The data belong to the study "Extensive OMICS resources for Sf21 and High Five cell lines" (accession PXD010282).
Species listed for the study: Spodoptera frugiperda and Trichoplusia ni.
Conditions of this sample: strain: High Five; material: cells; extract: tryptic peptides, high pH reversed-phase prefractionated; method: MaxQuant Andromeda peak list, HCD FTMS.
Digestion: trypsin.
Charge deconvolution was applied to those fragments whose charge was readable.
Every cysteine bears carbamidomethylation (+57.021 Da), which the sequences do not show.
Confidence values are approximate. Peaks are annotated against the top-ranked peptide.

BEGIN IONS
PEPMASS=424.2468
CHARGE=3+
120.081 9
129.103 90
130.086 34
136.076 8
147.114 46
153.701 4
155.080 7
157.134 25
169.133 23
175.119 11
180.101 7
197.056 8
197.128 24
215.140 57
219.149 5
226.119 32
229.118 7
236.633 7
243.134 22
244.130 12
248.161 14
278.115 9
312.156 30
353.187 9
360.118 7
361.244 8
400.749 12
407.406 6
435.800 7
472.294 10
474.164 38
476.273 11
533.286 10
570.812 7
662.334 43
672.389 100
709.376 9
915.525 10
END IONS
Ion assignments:
* 147.114 = y1 +K
* 248.161 = y2 +T
* 361.244 = y3 +L
* 476.273 = y4 +D
* 672.389 = y6 +PV
* 400.749 = y7^2 +K
* 915.525 = y8 +D
* 243.134 = b2 +LE
* 129.103 = y1-18
* 130.086 = y1-17
* 570.812 = y10-17^2
* 215.140 = a2
* 169.133 = int(PV-28)
* 197.128 = int(PV)
* 229.118 = int(LD)
* 244.130 = int(DK)
* 312.156 = int(PVD)
Possible sequences:
#1 LELDKPVDLTK: 99%
PTMs: none; Calculated monoisotopic mass: 1269.7180 Da; Intensity explained: 65%; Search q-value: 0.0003; Taxon: Trichoplusia ni; Neutral mass: 1269.719 Da; Stretches of unproven order: L1-E2, P6-V7